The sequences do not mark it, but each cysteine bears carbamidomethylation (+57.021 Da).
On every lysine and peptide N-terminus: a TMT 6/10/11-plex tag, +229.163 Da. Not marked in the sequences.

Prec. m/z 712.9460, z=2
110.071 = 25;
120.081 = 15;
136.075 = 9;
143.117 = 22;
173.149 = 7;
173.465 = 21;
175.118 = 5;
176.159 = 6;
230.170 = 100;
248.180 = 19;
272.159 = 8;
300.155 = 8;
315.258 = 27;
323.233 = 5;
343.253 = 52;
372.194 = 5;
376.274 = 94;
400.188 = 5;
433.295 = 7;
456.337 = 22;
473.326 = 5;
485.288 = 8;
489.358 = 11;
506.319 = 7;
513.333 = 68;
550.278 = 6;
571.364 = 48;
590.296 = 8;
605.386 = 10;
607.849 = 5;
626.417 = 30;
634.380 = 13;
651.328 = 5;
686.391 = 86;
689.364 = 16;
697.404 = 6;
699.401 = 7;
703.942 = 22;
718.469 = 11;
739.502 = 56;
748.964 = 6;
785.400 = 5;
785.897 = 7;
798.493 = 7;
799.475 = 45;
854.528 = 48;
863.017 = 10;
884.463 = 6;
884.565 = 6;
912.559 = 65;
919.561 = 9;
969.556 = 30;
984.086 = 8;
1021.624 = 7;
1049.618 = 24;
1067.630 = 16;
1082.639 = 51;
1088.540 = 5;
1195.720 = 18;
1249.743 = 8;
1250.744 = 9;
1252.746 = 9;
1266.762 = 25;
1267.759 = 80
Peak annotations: 376.274: y1 +K, 513.333: y2 +H, 626.417: y3 +I, 739.502: y4 +L, 854.528: y5 +D, 969.556: y6 +D, 1082.639: y7 +I, 343.253: b1 +I, 456.337: b2 +I, 571.364: b3 +D, 686.391: b4 +D, 799.475: b5 +L, 912.559: b6 +I, 1049.618: b7 +H, 315.258: a1, 884.565: a6, 1021.624: a7, 703.942: precursor-18^2, 110.071: H immonium, 230.170: whole tag
Suggested sequence: IIDDLIHK (99%)
Modified residues: only the fixed ones
Calculated mass: 1423.8804 Da
Error: -2.1 ppm
Intensity explained: 65%
Protein match: DM2 domain-containing protein (CTHT_0000310, G0RXT4)
Species: Chaetomium thermophilum
Observed mass: 1423.877 Da
Another precursor seems to contribute: SDSAVVANDFLHTPFMR (3+, m/z 712.69): 175.118: y1, 550.278: y4, 590.296: b4, 651.328: y5, 689.364: b5, 1088.540: b9

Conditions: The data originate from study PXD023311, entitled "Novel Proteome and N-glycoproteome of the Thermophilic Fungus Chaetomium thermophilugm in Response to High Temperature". This one is from Thermochaetoides thermophila. Sample conditions: strain: CGMCC 3.17990; material: mycelium; medium: CCM medium; time: 3 days growth; temperature: 30, 50 and 55 °C mixed in one TMT set; fraction: 8. The protease here was trypsin. Fragmentation was carried out by HCD, with Q Exactive Plus as the instrument.